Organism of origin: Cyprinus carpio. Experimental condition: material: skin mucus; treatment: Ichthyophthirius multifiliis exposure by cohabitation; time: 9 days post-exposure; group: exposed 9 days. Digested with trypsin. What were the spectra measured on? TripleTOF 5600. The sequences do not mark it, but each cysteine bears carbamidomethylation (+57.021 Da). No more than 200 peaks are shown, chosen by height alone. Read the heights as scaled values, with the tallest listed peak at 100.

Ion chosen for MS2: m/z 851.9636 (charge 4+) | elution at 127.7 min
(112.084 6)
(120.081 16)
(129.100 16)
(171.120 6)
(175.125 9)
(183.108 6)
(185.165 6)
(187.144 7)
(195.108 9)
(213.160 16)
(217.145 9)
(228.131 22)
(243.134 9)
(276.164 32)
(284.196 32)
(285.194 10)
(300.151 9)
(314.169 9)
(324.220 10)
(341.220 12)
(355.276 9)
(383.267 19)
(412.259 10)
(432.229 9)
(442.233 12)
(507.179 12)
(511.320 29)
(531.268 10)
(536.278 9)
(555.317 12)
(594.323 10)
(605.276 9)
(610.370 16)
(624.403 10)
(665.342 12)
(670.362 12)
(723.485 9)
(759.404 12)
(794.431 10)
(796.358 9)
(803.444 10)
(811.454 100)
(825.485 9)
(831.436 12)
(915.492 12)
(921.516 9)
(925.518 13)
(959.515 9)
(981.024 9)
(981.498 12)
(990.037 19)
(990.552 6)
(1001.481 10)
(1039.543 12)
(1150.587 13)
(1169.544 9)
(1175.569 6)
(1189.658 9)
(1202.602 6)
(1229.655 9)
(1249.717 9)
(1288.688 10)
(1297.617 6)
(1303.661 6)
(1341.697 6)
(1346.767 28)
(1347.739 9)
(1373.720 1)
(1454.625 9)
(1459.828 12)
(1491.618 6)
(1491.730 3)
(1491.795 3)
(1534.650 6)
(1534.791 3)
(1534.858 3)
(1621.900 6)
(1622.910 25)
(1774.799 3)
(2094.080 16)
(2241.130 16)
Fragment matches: y2 +TR at 276.16, y15 at 1621.90, y15++ at 811.45, y17++ +DL at 925.52, y18++ +E at 990.04, y19 +D at 2094.08, y20 +F at 2241.13, y24++ at 1341.70, b2 +IV at 213.16, b3 +A at 284.20, b4 +V at 383.27, b7 +IGA at 624.40, b8 +V at 723.49, y18-H2O++ at 981.02, a2 at 185.17, int. VVD at 314.17, int. ILN at 341.22, int. ILNA at 412.26, int. VDVQ at 442.23, Imm-F at 120.08
Best candidate: IVAVIGAVVDVQFDEDLPPILNALEVAGRDTR
Conf.: high, 90%
Chemical formula: C152H250N40O48; Calculated mass: 3403.8351 Da; Explained intensity: 37%; Bond coverage: 11 of 31; Precursor neutral mass: 3403.825 Da; Order taken from the database: I1-V2, I5-A7, V9-Q12, D16-L17, P18-D30, T31-R32